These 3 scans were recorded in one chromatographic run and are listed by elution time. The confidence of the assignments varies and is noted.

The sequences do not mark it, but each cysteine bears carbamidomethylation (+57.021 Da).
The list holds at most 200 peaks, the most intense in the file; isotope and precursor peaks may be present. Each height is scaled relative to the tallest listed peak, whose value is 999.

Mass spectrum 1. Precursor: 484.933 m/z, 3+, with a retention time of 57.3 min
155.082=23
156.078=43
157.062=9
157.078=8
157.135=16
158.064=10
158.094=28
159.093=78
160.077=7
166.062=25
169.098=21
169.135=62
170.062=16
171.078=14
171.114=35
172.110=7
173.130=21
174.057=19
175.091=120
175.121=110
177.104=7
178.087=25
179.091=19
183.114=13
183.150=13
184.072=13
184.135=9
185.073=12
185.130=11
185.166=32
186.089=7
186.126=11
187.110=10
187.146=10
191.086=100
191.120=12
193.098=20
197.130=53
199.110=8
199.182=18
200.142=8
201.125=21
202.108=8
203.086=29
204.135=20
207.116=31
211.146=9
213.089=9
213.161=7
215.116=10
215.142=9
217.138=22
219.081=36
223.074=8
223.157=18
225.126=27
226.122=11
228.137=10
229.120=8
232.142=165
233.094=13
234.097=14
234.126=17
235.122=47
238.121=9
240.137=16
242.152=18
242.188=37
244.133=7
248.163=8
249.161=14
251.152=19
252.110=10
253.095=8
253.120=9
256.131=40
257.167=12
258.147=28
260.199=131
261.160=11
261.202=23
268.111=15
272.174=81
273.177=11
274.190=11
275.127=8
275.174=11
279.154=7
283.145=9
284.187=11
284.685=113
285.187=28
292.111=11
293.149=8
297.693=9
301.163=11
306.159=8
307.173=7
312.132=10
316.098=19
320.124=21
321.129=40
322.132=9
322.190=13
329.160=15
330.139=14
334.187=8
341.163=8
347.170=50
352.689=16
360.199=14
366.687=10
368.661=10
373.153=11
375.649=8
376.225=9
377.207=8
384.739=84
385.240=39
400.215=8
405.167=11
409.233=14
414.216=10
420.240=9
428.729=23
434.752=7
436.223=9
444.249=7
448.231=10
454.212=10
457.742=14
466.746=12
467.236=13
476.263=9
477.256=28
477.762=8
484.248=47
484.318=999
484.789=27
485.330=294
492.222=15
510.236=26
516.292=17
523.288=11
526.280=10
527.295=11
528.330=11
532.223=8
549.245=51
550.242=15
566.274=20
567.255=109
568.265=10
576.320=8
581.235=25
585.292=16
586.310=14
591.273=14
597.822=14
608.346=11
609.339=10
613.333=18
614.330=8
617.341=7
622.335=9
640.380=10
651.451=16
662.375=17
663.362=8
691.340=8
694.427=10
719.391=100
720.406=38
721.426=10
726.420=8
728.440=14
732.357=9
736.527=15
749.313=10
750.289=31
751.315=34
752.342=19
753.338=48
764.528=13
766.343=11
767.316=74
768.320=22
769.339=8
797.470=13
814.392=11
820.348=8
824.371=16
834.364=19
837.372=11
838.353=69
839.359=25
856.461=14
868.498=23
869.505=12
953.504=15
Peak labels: no ion series assigned
Peptide candidates: no confident match

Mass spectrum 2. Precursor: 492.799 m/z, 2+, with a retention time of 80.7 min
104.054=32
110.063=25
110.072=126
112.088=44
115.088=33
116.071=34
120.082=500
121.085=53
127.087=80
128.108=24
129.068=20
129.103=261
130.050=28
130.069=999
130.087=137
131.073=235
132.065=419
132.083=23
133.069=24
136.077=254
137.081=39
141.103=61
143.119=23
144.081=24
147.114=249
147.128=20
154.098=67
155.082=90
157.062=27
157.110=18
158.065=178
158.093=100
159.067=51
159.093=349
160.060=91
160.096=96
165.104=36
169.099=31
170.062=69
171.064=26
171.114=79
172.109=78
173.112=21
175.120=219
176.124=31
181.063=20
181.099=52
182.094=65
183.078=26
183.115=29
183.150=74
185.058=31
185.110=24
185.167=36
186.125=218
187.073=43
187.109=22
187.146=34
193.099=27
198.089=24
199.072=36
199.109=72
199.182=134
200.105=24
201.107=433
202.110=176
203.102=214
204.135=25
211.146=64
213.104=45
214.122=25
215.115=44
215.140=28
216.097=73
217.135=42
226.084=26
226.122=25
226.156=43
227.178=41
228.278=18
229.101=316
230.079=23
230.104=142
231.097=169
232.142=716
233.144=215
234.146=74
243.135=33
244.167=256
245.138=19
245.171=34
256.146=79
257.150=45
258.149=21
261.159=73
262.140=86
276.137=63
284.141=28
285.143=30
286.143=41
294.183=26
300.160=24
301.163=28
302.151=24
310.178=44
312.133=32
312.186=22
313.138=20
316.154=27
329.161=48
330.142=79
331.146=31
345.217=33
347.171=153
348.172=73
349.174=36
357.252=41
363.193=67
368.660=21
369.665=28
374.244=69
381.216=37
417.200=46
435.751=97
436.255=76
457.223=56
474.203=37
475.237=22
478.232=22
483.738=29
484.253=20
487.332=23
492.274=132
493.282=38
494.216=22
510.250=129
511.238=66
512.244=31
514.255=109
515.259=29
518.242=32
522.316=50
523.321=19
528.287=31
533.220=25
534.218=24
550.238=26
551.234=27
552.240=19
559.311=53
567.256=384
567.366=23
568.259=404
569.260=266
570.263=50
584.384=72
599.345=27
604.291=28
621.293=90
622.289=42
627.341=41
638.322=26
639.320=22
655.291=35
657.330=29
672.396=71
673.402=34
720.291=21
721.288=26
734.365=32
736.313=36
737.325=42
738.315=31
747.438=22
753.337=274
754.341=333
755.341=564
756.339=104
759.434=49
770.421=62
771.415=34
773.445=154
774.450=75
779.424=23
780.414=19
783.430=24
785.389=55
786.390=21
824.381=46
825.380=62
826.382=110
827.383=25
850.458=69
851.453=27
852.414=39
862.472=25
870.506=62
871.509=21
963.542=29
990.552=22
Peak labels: 147.114 [y1 +K], 244.167 [y2 +P], 357.252 [y3 +I], 559.311 [y5 +SD], 672.396 [y6 +L], 773.445 [y7 +T], 870.506 [y8 +P], 435.751 [y8²⁺], 211.146 [b2 +IP], 627.341 [b6], 129.103 [y1-H2O], 130.087 [y1-NH3], 226.156 [y2-H2O], 294.183 [b3-H2O], 183.150 [a2], 599.345 [a6], 245.171 [y2+i], 436.255 [y8²⁺+i], 673.402 [y6+i], 774.450 [y7+i], 871.509 [y8+i]
Peptide candidates:
- IPTLSDIPK with an M+1 precursor (fairly high)
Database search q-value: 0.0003
Order not fixed by the main ion series: S5-D6

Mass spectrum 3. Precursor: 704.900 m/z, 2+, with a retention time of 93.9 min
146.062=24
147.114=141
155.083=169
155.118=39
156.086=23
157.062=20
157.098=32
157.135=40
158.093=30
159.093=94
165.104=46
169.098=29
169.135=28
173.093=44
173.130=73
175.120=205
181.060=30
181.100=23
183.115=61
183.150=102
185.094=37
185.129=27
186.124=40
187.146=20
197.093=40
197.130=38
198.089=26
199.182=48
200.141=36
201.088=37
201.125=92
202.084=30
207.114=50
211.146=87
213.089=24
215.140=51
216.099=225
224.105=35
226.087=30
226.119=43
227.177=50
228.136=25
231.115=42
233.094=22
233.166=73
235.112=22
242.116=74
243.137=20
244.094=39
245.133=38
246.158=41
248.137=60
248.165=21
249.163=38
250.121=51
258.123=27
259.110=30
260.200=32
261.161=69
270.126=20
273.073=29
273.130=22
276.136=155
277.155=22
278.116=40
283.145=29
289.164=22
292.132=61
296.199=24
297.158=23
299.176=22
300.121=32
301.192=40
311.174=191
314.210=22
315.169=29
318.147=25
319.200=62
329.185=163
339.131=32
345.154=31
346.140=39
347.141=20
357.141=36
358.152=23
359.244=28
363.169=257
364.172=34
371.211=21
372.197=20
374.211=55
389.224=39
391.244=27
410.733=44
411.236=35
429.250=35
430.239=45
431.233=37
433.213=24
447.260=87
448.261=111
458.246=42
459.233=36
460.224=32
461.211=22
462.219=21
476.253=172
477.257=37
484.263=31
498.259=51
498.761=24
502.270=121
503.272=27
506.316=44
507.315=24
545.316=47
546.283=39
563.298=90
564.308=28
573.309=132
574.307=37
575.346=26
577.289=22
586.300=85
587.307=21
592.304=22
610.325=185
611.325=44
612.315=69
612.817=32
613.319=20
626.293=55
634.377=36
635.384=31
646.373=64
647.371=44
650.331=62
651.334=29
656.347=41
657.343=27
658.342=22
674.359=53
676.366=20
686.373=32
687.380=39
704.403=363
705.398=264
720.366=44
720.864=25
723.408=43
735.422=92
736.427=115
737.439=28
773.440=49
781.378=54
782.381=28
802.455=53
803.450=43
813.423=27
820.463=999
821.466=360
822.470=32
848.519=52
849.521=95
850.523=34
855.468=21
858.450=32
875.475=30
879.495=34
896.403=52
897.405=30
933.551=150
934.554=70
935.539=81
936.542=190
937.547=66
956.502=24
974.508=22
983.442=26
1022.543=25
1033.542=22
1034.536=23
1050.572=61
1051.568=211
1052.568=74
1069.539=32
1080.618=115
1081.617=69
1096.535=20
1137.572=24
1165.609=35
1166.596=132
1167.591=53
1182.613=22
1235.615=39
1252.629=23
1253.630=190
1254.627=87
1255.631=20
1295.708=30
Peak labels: 147.114 [y1 +K], 248.165 [y2 +T], 319.200 [y3 +A], 447.260 [y4 +Q], 610.325 [y5 +Y], 723.408 [y6 +I], 820.463 [y7 +P], 410.733 [y7²⁺], 933.551 [y8 +L], 1080.618 [y9 +F], 1295.708 [y11 +SQ], 201.125 [b2 +IS], 329.185 [b3 +Q], 476.253 [b4 +F], 429.250 [y4-H2O], 802.455 [y7-H2O], 183.115 [b2-H2O], 311.174 [b3-H2O], 458.246 [b4-H2O], 459.233 [b4-NH3], 173.130 [a2], 301.192 [a3], 448.261 [a4], 363.169 [internal SQF], 374.211 [internal PIY], 389.224 [internal QFL], 502.270 [internal PIYQ], 573.309 [internal PIYQA], 674.359 [internal PIYQAT], 364.172 [internal SQF+i], 411.236 [y7²⁺+i], 477.257 [b4+i], 503.272 [internal PIYQ+i], 574.307 [internal PIYQA+i], 611.325 [y5+i], 821.466 [y7+i], 822.470 [y7+2i], 934.554 [y8+i], 1081.617 [y9+i]
Peptide candidates:
- ISQFLPIYQATK (medium)

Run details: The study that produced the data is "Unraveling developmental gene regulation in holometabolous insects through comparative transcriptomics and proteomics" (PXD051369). Sample species: Bombyx mori. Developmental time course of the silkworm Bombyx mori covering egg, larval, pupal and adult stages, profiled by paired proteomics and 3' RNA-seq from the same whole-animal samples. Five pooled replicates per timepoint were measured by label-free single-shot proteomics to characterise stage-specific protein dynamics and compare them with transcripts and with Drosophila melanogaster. Experimental condition: material: whole animal; time: egg, freshly laid (white); stage: egg. enzyme=trypsin. Precursors were fragmented using HCD; instrument: Orbitrap Exploris 480.